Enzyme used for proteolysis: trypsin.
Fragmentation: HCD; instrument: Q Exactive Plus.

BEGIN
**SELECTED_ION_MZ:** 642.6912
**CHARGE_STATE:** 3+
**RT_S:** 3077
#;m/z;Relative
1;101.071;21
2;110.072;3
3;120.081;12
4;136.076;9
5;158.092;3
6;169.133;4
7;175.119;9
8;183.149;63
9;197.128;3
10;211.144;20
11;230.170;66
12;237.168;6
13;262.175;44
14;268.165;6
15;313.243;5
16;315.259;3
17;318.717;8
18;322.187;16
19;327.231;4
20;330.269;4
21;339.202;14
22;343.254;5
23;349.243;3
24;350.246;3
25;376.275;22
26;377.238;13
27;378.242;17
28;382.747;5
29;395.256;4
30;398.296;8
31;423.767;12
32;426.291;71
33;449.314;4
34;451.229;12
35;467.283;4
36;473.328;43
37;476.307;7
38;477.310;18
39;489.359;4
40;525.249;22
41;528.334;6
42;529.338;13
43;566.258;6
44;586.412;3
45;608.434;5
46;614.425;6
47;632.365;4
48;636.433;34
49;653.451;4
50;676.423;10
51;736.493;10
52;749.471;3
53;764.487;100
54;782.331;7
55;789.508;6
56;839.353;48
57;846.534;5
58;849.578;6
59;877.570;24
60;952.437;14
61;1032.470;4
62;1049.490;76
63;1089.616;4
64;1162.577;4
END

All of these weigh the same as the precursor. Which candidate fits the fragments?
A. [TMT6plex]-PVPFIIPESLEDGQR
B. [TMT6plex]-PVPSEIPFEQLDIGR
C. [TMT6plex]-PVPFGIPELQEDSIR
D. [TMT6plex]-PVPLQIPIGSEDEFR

[TMT6plex]-PVPLQIPIGSEDEFR, option D.

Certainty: very strong
Fragment annotation:
101.071	immonium Q
120.081	immonium F
158.092	y1-NH3
169.133	VP-CO internal
175.119	y1
183.149	PL-CO internal
197.128	VP internal
211.144	PL internal
230.170	tag ion
268.165	PIG internal
322.187	y2
339.202	PLQ internal
398.296	a2
426.291	b2
451.229	y3
525.249	y9^2
566.258	y4
608.434	a4
636.433	b4
736.493	a5
764.487	b5
782.331	y6
839.353	y7
849.578	a6
877.570	b6
952.437	y8
1032.470	y9-NH3
1049.490	y9
1162.577	y10